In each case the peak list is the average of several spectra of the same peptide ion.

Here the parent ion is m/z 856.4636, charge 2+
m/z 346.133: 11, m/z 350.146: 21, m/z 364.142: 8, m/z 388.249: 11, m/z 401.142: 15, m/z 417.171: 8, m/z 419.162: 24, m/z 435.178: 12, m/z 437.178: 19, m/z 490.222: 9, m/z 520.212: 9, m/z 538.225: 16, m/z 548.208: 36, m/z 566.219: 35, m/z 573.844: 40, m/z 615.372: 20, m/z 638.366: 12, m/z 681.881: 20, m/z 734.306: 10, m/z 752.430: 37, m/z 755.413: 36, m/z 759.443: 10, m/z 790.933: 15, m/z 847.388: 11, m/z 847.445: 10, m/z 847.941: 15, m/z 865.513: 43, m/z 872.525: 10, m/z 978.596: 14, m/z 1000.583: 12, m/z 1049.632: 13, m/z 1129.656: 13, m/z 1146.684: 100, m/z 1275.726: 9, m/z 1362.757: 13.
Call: MAFSEPAILHNLLQK
Estimated confidence: 99%
Next best: none
Modified residues: none
Calculated mass: 1710.9127 Da
Source protein: Uroporphyrinogen decarboxylase, chloroplastic (LES22, O81220)
Interpreted peaks:
internal FSE-H2O	346.133
b3+	350.146
internal FSE	364.142
y3+	388.249
internal AFSE	435.178
b4+	437.178
a5+	538.225
b5-H2O+	548.208
b5+	566.219
y10++	573.844
y5+	615.372
y11++	638.366
y12++	681.881
b7+	734.306
y6+	752.430
y13++	755.413
y14++	790.933
b8+	847.388
p-H2O++	847.445
p-NH3++	847.941
y7+	865.513
y8+	978.596
y9+	1049.632
y10-NH3+	1129.656
y10+	1146.684
y11+	1275.726
y12+	1362.757

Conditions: Sample species: Zea mays. Fragmentation = CID.